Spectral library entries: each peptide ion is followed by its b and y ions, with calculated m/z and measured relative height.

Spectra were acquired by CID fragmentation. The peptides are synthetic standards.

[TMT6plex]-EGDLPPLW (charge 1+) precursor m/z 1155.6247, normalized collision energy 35
359.213/0.03 b1
415.234/0.02 y3
416.234/0.04 b2
512.287/0.29 y4
531.261/1.00 b3
625.371/0.04 y5
644.345/0.69 b4
741.398/0.15 b5
797.419/0.05 y7
838.451/0.03 b6
951.535/0.47 b7

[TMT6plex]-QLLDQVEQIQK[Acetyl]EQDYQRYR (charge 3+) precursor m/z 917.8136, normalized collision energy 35
338.182/0.11 y2
358.229/0.26 b1
393.206/0.78 y5++
471.313/0.23 b2
494.283/0.01 y3
514.749/0.25 y7++
579.270/0.04 y8++
584.397/0.26 b3
622.342/0.07 y4
664.323/0.02 y9++
699.424/0.94 b4
784.894/0.06 y11++
785.405/0.32 y5
797.954/0.06 b11++
827.482/0.33 b5
848.924/0.28 y12++
862.475/0.07 b12++
900.432/0.39 y6
926.551/0.13 b6
962.979/0.08 y14++
984.018/0.10 b14++
1027.009/1.00 y15++
1028.491/0.18 y7
1055.593/0.28 b7
1065.549/0.04 b15++
1084.522/0.16 y16++
1141.064/0.35 y17++
1157.533/0.03 y8
1183.652/0.19 b8
1197.606/0.58 y18++
1207.629/0.12 b17++
1289.161/0.34 b18++
1296.736/0.16 b9
1327.639/0.07 y9
1424.795/0.11 b10
1594.900/0.04 b11
1723.943/0.03 b12
1852.001/0.03 b13
1967.028/0.15 b14

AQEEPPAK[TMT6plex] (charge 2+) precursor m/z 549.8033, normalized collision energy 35
200.103/0.11 b2
321.213/0.35 y4++
329.146/0.10 b3
376.276/0.06 y1
385.734/0.02 y5++
447.313/0.02 y2
450.255/0.08 y6++
458.188/0.52 b4
514.285/0.05 y7++
544.366/0.10 y3
641.418/1.00 y4
723.331/0.03 b7
770.461/0.08 y5
899.504/0.10 y6

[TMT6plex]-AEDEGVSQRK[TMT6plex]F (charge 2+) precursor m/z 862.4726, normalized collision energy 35
301.207/0.06 b1
430.250/0.19 b2
447.772/0.03 y5++
523.344/0.11 y2
525.817/0.20 y7++
545.277/1.00 b3
590.338/0.85 y8++
601.304/0.05 b9++
647.851/0.26 y9++
674.319/0.38 b4
679.445/0.11 y3
712.373/0.03 y10++
731.341/0.10 b5
779.933/0.43 b10++
807.504/0.08 y4
830.409/0.34 b6
894.536/0.21 y5
917.441/0.05 b7
993.604/0.04 y6
1045.500/0.04 b8
1050.626/0.46 y7
1179.668/0.87 y8
1201.601/0.07 b9
1294.695/0.17 y9
1423.738/0.05 y10

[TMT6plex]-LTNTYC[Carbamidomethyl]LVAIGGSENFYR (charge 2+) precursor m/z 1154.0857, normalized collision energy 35
338.182/0.01 y2
343.254/0.06 b1
444.302/0.06 b2
485.251/0.02 y3
557.270/0.02 y10++
558.345/0.10 b3
599.294/0.18 y4
659.393/0.15 b4
728.336/0.05 y5
815.368/0.05 y6
822.456/0.19 b5
872.390/0.13 y7
875.417/0.01 y15++
929.411/1.00 y8
982.487/0.36 b6
982.962/0.12 y17++
1042.495/0.36 y9
1095.571/0.45 b7
1113.532/0.88 y10
1194.639/0.64 b8
1212.601/0.31 y11
1265.676/0.59 b9
1325.685/0.21 y12
1378.760/0.40 b10
1435.782/0.07 b11
1485.715/0.29 y13
1492.803/0.02 b12
1579.835/0.01 b13
1648.779/0.17 y14
1708.878/0.05 b14
1749.827/0.11 y15
1822.921/0.02 b15
1863.869/0.12 y16
1964.917/0.18 y17
1969.989/0.02 b16

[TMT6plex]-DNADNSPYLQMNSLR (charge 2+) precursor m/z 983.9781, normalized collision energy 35
345.197/0.17 b1
375.235/0.04 y3
431.234/0.04 y7++
459.240/0.15 b2
489.278/0.15 y4
530.277/0.12 b3
620.318/0.17 y5
645.304/1.00 b4
661.830/0.02 y11++
719.343/0.04 y12++
748.377/0.17 y6
754.862/0.06 y13++
759.347/0.27 b5
846.379/0.67 b6
861.461/0.12 y7
943.432/0.65 b7
1024.524/0.08 y8
1106.495/0.23 b8
1121.577/0.46 y9
1208.609/0.23 y10
1219.579/0.19 b9
1322.652/0.92 y11
1347.638/0.15 b10
1437.679/0.08 y12
1478.678/0.04 b11
1508.716/0.04 y13
1592.721/0.02 b12
1622.759/0.12 y14
1679.753/0.02 b13
1792.837/0.06 b14

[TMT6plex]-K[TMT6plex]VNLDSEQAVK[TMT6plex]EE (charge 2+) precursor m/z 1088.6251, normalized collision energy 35
531.287/0.01 y7++
587.428/0.30 b1
634.361/0.29 y3
686.497/0.11 b2
722.414/0.07 b9++
733.429/0.11 y4
771.948/0.04 b10++
800.539/0.16 b3
804.466/0.13 y5
913.624/0.12 b4
932.525/0.14 y6
950.577/0.59 b11++
1015.098/0.90 b12++
1028.651/1.00 b5
1061.568/0.06 y7
1115.682/0.03 b6
1148.600/0.81 y8
1244.725/0.12 b7
1263.627/0.11 y9
1372.784/0.10 b8
1376.711/0.05 y10
1443.821/0.13 b9
1490.754/0.11 y11
1542.889/0.17 b10
1589.822/0.12 y12

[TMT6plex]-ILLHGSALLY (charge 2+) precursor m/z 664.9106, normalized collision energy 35
295.165/0.01 y2
382.255/0.02 b5++
425.771/0.06 b6++
456.338/0.01 b2
461.290/0.48 b7++
517.832/1.00 b8++
569.422/0.02 b3
574.374/0.74 b9++
623.340/0.01 y6
706.481/0.06 b4
760.399/0.01 y7
850.535/0.02 b6
921.572/0.02 b7
1034.656/0.03 b8